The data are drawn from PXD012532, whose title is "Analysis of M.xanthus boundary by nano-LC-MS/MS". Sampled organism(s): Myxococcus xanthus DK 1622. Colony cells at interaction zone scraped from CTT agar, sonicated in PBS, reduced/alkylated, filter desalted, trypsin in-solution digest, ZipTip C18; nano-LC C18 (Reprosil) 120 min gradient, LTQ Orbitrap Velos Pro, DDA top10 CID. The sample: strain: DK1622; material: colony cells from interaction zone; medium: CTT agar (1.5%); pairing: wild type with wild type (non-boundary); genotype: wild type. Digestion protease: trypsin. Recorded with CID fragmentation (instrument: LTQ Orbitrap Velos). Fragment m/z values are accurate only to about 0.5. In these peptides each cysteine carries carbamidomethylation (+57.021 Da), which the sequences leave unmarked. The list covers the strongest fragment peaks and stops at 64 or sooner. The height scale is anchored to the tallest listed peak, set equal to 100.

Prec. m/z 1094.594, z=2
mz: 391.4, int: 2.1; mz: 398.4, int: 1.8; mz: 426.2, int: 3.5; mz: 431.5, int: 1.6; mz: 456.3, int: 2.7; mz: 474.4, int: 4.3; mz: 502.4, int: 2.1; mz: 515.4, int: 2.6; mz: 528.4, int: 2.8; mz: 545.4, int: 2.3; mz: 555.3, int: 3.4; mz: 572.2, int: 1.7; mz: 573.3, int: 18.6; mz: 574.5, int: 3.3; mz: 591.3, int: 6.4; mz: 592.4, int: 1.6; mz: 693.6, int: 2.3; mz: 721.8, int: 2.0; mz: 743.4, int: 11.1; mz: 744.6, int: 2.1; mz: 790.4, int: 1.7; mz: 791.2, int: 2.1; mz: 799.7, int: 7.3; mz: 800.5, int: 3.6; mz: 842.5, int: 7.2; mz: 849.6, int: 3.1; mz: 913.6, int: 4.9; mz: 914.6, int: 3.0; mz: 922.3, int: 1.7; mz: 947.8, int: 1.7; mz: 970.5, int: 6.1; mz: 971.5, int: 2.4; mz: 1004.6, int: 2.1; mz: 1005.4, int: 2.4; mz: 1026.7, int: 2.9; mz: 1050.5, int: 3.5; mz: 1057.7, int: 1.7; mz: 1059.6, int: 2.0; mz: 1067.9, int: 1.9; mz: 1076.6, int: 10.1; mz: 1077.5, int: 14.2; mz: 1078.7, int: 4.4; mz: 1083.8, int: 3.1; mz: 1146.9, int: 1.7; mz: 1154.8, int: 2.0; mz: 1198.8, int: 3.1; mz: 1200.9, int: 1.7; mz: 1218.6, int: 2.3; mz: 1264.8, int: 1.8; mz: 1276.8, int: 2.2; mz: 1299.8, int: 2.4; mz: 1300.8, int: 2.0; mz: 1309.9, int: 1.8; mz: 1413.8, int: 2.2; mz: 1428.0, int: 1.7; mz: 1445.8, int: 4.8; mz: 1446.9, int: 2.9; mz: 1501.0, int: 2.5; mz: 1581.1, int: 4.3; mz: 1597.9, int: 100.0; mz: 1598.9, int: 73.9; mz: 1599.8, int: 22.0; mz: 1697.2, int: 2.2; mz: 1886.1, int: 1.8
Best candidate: FTVSGVPSNTDLQVGLAAGGGLK
Est. probability: 99%
Also possible: none
PTMs: none | Formula: C96H158N26O32 | Monoisotopic mass: 2187.1535 Da | Matched intensity: 68% | Backbone bonds with an ion: 10 of 22 | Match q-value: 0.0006 | Protein match: Uncharacterized protein (MXAN_7212, Q1CW98) | Residues whose order the peaks leave open: F1-V6, G15-A17, A18-K23
Explained peaks:
474.4	b5-H2O
502.4	y6
555.3	y7-H2O
573.3	y7 or b6-H2O
591.3	b6
592.4	b6 M+1
743.4	y9
744.6	y9 M+1
799.7	y17++
842.5	y10
1077.5	a11
1083.8	y12
1198.8	y13
1218.6	b12
1299.8	y14
1300.8	y14 M+1
1413.8	y15
1445.8	b14
1446.9	b14 M+1
1501.0	y16
1597.9	y17
1598.9	y17 M+1